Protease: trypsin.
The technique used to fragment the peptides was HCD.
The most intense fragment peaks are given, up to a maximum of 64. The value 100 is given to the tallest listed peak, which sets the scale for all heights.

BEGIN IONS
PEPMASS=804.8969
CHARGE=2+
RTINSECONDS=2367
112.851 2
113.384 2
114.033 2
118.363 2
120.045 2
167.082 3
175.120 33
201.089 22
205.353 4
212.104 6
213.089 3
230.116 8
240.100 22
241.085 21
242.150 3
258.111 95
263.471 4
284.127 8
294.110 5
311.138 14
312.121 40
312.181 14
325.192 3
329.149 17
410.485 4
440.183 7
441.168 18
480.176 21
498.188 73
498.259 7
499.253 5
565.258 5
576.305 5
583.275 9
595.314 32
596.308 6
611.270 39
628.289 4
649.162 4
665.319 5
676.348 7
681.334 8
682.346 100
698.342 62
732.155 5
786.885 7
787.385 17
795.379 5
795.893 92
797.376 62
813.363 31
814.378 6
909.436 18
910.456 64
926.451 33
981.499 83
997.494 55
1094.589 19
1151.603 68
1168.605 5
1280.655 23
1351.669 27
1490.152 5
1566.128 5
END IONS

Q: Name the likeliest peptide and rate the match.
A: QEAEGLALDSPWHR
Reliability: very strong

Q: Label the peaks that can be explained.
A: y1 (175.120) | y2 (312.181) | y3 (498.259) | y4 (595.314) | y5 (682.346) | y6 (797.376) | y7 (910.456) | y8 (981.499) | y9 (1094.589) | y10 (1151.603) | y10++ (576.305) | y11 (1280.655) | y12++ (676.348) | b2 (258.111) | b3 (329.149) | y5-NH3 (665.319) | b2-H2O (240.100) | b2-NH3 (241.085) | b3-H2O (311.138) | b3-NH3 (312.121) | b4-H2O (440.183) | b4-NH3 (441.168) | b5-NH3 (498.188) | b6-NH3 (611.270) | b7-H2O (681.334) | b9-H2O (909.436) | a2 (230.116) | prec-H2O++ (795.893) | int. EA (201.089) | int. GLA (242.150)